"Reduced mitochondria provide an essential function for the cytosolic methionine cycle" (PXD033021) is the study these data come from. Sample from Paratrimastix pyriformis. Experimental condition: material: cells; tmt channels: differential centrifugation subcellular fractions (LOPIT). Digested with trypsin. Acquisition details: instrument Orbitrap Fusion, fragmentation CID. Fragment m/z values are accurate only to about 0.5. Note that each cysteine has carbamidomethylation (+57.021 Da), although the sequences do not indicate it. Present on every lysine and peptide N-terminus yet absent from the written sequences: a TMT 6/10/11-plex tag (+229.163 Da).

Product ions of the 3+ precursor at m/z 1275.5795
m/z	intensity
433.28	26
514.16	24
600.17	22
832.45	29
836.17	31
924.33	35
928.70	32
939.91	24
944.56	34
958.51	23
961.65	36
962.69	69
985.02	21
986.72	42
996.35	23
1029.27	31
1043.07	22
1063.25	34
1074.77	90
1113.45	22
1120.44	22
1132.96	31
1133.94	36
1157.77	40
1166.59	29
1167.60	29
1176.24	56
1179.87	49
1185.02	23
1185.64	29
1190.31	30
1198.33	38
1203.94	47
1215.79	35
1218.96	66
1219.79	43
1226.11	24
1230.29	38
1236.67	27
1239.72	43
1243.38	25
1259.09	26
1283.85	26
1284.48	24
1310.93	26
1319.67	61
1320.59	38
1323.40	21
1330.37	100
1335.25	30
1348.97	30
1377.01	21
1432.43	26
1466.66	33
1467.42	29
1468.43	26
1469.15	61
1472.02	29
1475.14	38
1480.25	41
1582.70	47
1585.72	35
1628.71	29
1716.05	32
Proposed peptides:
#1 ETM[Oxidation]QCTGLDWCYTGGDCAGSAAIIEAVNDGK [strong]
Chemical formula: C153[13C]8H252N40[15N]2O57S4; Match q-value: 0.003; Protein: dihydropyrimidine dehydrogenase (NADP(+)) (PAPYR_2780, A0ABQ8UP25); Protein positions: 458-488; Species: Paratrimastix pyriformis; Precursor neutral mass: 3823.717 Da
Fragment assignments:
m/z 433.28: y2
m/z 832.45: y6
m/z 958.51: y18-H2O²⁺
m/z 961.65: y7
m/z 996.35: b6
m/z 1074.77: y8
m/z 1166.59: b8
m/z 1167.60: b18-H2O²⁺
m/z 1176.24: b18²⁺
m/z 1179.87: y21²⁺
m/z 1239.72: b20-H2O²⁺
m/z 1283.85: b21²⁺
m/z 1319.67: b22²⁺
m/z 1330.37: y23²⁺
m/z 1432.43: b24²⁺